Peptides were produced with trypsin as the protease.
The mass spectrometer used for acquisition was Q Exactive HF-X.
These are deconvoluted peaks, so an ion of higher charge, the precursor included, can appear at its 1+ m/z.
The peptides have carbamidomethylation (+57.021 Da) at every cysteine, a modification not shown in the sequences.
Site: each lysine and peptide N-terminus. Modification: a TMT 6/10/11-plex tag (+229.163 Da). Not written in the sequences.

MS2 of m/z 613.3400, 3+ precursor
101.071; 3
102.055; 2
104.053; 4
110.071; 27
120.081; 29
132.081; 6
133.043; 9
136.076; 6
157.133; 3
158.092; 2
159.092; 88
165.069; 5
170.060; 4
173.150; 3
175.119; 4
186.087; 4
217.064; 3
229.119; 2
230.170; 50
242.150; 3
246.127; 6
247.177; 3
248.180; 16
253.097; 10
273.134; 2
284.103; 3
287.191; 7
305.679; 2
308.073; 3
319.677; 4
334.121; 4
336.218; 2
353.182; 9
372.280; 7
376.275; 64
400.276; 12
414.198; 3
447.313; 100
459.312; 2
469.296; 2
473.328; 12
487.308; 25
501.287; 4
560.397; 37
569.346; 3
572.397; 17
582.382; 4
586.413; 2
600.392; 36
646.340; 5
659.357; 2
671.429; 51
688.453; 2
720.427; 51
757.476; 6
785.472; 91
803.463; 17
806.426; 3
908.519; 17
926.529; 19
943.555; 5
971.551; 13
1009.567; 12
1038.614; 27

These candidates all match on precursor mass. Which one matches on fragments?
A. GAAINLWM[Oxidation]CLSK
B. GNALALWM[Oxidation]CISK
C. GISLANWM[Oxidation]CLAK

C, sequence GISLANWM[Oxidation]CLAK.

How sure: 99%
What each peak is:
- 447.313: y2
- 785.472: b6
- 159.092: immonium W
- 376.275: y1
- 671.429: b5
- 720.427: y4
- 230.170: intact tag
- 560.397: y3
- 600.392: b4
- 487.308: b3
- 803.463: y5-CH4SO
- 572.397: a4
- 971.551: b7
- 400.276: b2
- 133.043: immonium C(cam)
- 372.280: a2
- 287.191: b1
- 757.476: a6
- 943.555: a7
- 582.382: b4-H2O
- 334.121: internal WM[Oxidation]
- 104.053: immonium M
- 186.087: internal AN
- 308.073: internal M[Oxidation]C
- 469.296: b3-H2O
- 158.092: internal AN-CO
- 459.312: a3